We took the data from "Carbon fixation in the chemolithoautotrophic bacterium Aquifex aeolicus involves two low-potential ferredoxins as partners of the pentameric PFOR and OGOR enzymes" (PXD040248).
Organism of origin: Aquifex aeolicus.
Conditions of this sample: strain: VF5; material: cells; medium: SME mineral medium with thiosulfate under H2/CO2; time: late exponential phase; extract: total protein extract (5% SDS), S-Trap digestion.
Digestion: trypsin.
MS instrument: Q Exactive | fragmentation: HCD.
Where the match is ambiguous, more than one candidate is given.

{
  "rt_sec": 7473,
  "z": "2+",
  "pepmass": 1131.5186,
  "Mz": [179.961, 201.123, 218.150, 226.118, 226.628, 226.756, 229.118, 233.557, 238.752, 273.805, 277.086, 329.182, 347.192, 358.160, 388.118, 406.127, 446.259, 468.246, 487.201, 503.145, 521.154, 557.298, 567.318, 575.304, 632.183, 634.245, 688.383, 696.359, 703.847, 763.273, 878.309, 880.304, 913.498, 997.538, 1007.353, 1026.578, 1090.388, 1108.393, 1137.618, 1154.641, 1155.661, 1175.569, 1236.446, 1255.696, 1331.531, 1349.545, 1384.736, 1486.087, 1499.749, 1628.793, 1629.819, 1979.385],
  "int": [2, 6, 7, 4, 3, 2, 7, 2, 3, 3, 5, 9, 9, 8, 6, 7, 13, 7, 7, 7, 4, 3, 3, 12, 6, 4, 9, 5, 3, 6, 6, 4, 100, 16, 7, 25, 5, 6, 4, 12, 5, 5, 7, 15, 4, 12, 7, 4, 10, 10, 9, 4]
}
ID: DLEEM(ox)EDETQLPQLEVEAK
Probability: 99%
Other contenders: n/a
Formula: C94H152N22O40S | Calculated mass: 2261.0257 Da | Precursor error: -1.3 ppm | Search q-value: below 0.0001 | Protein: Succinate--CoA ligase [ADP-forming] subunit beta (sucC, O67546) | Location: 224-242 | Neutral mass: 2261.023 Da
Ion assignments: 218.150 (y2) | 347.192 (y3) | 446.259 (y4) | 575.304 (y5) | 688.383 (y6) | 913.498 (y8) | 1026.578 (y9) | 1154.641 (y10) | 1255.696 (y11) | 1384.736 (y12) | 1499.749 (y13) | 1628.793 (y14) | 229.118 (b2) | 358.160 (b3) | 487.201 (b4) | 634.245 (b5) | 763.273 (b6) | 878.309 (b7) | 1007.353 (b8) | 1108.393 (b9) | 1236.446 (b10) | 1349.545 (b11) | 329.182 (y3-H2O) | 557.298 (y5-H2O) | 1137.618 (y10-NH3) | 1090.388 (b9-H2O) | 1331.531 (b11-H2O) | 201.123 (a2) | 226.118 (internal PQ) | 277.086 (internal EM(ox)) | 388.118 (internal EEM(ox)-H2O) | 406.127 (internal EEM(ox)) | 468.246 (internal PQLE) | 521.154 (internal EM(ox)ED) | 696.359 (internal PQLEVE)